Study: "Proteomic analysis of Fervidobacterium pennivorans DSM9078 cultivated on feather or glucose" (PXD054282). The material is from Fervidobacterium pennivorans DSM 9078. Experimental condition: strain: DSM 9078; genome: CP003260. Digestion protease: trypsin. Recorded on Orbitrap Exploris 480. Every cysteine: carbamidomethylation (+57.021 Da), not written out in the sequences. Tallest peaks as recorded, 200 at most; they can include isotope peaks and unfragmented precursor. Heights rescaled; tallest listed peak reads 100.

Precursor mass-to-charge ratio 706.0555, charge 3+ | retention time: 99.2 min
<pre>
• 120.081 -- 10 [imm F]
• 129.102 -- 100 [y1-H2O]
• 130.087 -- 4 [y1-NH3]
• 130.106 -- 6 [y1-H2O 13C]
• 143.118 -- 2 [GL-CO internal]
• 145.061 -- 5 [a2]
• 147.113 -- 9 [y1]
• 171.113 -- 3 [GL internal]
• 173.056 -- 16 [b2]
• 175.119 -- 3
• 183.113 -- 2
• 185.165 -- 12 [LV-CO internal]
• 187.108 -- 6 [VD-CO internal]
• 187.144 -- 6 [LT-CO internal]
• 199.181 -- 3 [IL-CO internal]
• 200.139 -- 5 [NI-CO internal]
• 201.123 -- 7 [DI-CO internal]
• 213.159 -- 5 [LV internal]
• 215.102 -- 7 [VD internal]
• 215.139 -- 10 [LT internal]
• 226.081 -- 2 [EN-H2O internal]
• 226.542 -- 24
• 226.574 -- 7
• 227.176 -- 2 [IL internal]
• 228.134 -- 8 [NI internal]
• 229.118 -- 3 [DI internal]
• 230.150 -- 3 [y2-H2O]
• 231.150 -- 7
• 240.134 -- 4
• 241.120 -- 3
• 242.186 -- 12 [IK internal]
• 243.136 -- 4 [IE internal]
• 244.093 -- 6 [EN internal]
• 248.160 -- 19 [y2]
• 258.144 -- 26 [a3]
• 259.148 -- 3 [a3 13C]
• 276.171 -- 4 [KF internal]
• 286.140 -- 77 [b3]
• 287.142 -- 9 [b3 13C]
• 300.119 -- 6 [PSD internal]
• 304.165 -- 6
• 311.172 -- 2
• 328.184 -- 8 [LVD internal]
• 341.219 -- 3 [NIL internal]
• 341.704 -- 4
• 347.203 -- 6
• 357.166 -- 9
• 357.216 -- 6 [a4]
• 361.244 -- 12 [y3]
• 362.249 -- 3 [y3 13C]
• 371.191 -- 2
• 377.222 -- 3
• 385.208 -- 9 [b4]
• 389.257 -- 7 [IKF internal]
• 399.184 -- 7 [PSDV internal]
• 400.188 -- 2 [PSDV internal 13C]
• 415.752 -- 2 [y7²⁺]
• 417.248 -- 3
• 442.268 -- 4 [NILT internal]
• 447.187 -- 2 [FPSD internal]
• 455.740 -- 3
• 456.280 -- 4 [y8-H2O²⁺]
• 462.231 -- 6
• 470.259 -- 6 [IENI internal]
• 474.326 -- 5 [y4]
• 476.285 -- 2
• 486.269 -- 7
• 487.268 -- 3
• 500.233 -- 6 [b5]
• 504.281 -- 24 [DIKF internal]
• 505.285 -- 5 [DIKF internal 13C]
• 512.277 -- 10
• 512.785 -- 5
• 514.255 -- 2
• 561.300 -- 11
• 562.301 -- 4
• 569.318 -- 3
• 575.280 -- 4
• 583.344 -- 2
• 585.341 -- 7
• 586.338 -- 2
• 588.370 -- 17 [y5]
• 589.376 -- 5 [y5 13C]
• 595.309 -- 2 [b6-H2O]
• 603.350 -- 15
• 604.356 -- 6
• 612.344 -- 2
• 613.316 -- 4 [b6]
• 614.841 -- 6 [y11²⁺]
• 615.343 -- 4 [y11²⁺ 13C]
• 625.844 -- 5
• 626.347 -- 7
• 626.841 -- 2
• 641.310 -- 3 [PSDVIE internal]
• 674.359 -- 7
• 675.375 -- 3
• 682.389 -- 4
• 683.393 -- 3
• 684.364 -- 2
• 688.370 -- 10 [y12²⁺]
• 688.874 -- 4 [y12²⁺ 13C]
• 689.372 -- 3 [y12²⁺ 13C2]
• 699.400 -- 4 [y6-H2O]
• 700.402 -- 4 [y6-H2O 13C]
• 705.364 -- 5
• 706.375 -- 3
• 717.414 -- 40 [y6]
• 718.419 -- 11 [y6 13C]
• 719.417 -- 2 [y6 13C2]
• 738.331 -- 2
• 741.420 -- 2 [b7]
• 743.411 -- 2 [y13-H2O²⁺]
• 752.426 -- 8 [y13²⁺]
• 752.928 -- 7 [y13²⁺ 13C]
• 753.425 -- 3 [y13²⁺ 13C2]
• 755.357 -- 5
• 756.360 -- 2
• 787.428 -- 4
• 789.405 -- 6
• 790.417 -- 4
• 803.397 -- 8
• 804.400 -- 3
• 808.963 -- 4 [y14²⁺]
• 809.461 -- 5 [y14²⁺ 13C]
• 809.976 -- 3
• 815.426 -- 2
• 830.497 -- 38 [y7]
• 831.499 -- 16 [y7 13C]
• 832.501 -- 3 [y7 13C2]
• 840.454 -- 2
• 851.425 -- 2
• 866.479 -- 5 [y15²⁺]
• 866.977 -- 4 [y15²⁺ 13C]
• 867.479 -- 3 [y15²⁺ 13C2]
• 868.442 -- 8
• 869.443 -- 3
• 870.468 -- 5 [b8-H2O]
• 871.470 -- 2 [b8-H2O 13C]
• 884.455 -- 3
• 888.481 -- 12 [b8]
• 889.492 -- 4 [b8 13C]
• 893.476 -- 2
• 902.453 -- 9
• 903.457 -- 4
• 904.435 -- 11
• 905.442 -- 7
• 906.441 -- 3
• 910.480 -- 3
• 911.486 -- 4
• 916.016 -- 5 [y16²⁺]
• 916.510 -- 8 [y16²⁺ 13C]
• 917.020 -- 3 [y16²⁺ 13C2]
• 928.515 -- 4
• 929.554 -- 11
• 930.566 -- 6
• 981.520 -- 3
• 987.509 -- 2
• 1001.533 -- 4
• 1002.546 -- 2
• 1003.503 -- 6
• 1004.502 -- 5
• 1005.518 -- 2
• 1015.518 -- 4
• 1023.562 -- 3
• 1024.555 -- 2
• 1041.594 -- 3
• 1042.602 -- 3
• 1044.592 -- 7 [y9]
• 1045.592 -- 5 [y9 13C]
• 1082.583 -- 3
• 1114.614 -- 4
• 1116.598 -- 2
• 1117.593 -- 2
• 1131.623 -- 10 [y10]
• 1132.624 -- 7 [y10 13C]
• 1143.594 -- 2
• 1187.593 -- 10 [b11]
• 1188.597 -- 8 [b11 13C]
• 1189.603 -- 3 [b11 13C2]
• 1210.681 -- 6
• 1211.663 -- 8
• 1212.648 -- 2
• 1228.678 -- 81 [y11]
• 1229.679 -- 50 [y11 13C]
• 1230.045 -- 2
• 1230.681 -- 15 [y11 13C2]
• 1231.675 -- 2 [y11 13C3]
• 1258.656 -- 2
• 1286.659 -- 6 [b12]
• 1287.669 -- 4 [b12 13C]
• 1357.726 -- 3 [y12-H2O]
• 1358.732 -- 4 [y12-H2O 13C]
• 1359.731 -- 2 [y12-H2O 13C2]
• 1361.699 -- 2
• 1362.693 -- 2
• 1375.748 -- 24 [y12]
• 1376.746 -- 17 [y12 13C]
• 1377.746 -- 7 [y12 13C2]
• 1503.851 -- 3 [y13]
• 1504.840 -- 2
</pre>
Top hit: DGLVDIKFPSDVIENILTK (secure)
Elemental formula: C96H158N22O31
Calculated mass: 2115.1463 Da
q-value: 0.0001
Protein match: Methyl-accepting chemotaxis protein (Ferpe_0367, H9UAG4)
Location: 121-139
Protein's organism: Fervidobacterium pennivorans
Order not fixed by the main ion series: D1-G2